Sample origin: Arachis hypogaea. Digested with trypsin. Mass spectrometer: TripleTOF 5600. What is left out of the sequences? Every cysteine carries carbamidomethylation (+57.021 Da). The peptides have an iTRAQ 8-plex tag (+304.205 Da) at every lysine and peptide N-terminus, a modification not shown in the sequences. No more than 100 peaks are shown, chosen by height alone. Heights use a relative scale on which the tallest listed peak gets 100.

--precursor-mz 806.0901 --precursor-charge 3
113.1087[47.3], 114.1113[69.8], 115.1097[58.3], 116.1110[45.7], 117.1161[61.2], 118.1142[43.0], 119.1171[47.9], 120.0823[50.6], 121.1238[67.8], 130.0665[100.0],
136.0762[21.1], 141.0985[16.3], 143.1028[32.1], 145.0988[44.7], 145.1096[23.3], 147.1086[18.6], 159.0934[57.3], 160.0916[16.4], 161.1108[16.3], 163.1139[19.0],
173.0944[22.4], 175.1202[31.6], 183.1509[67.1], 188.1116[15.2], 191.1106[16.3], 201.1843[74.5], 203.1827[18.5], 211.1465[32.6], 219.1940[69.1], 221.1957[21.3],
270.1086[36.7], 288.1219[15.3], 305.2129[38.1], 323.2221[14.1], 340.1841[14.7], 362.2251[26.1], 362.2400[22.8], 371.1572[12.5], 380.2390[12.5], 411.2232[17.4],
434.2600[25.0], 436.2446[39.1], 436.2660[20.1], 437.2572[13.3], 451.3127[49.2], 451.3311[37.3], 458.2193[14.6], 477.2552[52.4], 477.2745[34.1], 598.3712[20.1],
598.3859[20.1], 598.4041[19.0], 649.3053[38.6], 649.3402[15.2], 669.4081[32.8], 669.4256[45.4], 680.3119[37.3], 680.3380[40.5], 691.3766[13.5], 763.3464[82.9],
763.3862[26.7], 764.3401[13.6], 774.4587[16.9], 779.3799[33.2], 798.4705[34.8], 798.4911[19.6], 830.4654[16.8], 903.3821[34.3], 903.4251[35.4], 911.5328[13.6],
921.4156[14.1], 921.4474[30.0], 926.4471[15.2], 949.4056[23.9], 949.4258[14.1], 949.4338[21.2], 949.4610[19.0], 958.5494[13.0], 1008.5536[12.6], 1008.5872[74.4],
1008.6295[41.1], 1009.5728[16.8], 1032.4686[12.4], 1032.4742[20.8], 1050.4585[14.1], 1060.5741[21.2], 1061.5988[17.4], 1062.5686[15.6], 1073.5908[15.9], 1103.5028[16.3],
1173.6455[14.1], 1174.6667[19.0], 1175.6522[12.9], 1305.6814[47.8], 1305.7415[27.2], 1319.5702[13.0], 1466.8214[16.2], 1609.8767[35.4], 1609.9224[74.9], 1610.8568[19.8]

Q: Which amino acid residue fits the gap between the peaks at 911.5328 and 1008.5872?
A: A residue mass of 97.0528, that of proline (P), matches the observed gap of 97.0544.

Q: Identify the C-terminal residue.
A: It is lysine (K).

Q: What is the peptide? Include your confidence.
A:
  GDGDNWTADTAPIEAFK (confidence 99%)

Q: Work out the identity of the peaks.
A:
113.11	reporter
114.11	reporter
115.11	reporter
116.11	reporter
117.12	reporter
118.11	reporter
119.12	reporter
159.09	W immonium
305.21	tag ion
340.18	internal PIE
362.24	b1
411.22	internal APIE
451.31	y1
477.26	b2
598.39	y2
649.31	b4
669.43	y3
763.35	b5
798.47	y4
911.53	y5
949.43	b6
1008.59	y6
1032.47	b7-H2O
1050.46	b7
1103.50	b8-H2O
1319.57	b10-H2O

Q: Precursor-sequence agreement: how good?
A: The computed m/z is 806.0795; the error is therefore +13.1 ppm.

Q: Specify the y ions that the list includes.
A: y1, y2, y3, y4, y5 and y6.

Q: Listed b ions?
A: b1, b2, b4, b5, b6 and b7.

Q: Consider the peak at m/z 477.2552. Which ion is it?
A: m/z 477.2552 represents b2, namely the first 2 residues (GD), charge 1+.